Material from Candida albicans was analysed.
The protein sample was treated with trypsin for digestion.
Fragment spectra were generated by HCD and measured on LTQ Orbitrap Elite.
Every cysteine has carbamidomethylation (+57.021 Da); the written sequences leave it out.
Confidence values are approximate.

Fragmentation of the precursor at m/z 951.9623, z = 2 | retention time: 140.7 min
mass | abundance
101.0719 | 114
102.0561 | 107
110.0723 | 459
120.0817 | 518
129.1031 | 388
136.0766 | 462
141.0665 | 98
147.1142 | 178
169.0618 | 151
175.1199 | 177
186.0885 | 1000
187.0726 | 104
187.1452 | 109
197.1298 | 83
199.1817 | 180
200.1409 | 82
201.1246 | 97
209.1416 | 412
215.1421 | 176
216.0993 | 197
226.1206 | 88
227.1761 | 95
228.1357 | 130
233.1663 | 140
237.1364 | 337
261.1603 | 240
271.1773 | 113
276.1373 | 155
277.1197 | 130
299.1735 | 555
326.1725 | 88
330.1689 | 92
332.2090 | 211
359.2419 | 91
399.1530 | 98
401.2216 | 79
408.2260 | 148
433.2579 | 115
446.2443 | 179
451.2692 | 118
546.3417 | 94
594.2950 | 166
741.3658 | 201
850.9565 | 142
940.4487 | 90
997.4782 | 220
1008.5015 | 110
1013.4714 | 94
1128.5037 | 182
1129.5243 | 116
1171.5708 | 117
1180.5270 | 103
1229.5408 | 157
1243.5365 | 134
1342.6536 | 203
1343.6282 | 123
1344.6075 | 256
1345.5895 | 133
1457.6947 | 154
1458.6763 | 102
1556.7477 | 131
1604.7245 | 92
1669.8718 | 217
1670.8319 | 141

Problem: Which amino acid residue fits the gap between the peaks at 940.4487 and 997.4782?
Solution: Between the peaks lies a gap of 57.0295, matching glycine (G), for which the residue mass is 57.0215.

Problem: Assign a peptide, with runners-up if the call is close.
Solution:
  ANIFLTDMGAQFGEFNK | 99%

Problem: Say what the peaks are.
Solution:
- 186.0885: b_2
- 299.1735: b_3
- 120.0817: immonium F
- 129.1031: y_1-H2O
- 1344.6075: y_12
- 261.1603: y_2
- 997.4782: y_9
- 741.3658: y_6
- 1128.5037: y_10
- 446.2443: b_4
- 147.1142: y_1
- 594.2950: y_5
- 1457.6947: y_13
- 169.0618: b_2-NH3
- 408.2260: y_3
- 1243.5365: y_11
- 101.0719: immonium Q
- 271.1773: a_3
- 102.0561: immonium E
- 1604.7245: y_14
- 330.1689: int LTD
- 940.4487: y_8

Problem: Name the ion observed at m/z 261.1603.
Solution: At m/z 261.1603: y_2, corresponding to the last 2 residues (NK), charge 1+.

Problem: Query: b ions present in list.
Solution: b2, b3 and b4.

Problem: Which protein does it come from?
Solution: Isoleucine biosynthesis protein (MMD1, A0A1D8PDX5), residues 99 to 115.